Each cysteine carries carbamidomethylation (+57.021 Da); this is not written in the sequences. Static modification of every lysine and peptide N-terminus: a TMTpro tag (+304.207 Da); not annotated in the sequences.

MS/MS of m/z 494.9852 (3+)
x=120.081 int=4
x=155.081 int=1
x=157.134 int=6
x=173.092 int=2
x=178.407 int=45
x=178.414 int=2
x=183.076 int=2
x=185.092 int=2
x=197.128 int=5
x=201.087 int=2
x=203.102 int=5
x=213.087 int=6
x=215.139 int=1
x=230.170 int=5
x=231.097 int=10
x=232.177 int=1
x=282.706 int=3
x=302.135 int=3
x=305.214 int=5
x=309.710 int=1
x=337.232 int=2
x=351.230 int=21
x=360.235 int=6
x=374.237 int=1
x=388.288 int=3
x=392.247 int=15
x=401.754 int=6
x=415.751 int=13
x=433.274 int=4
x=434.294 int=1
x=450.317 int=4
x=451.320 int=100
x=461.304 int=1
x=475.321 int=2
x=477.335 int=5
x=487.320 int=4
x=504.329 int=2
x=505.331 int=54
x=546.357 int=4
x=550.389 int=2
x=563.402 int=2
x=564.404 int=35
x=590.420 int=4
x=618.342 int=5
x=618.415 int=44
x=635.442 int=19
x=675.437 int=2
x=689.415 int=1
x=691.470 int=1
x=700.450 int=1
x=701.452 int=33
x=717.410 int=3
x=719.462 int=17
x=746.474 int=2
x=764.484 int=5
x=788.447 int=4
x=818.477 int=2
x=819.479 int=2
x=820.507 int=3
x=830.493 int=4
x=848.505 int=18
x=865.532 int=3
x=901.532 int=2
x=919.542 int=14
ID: SILTEAIK
Probability: 99%
PTMs: only the fixed ones; Precursor error: +1.6 ppm; Explained intensity: 75%; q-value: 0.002; Protein: Ribonucleases P/MRP protein subunit POP1 (POP1, Q99575); Termini: one end was not made by the enzyme; Order not shown by the fragments: none
Peak labels:
- 451.32: y1
- 564.40: y2
- 282.71: y2++
- 635.44: y3
- 764.48: y4
- 865.53: y5
- 433.27: y5++
- 546.36: y7++
- 392.25: b1
- 505.33: b2
- 618.42: b3
- 719.46: b4
- 848.51: b5
- 919.54: b6
- 434.29: y1-NH3
- 309.71: y3-NH3++
- 746.47: y4-H2O
- 374.24: y4-NH3++
- 487.32: b2-H2O
- 701.45: b4-H2O
- 830.49: b5-H2O
- 901.53: b6-H2O
- 477.34: a2
- 590.42: a3
- 691.47: a4
- 820.51: a5
- 173.09: internal EA-CO
- 183.08: internal EA-H2O
- 197.13: internal LT-H2O
- 201.09: internal EA
- 203.10: internal TE-CO
- 213.09: internal TE-H2O
- 215.14: internal LT
- 231.10: internal TE
- 302.14: internal TEA
- 305.21: tag ion

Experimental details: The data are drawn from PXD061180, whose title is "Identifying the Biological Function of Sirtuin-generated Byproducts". The sample was prepared from Homo sapiens. Digestion protease: trypsin. The mass spectrometer used was Orbitrap Fusion Lumos, with HCD as the fragmentation method.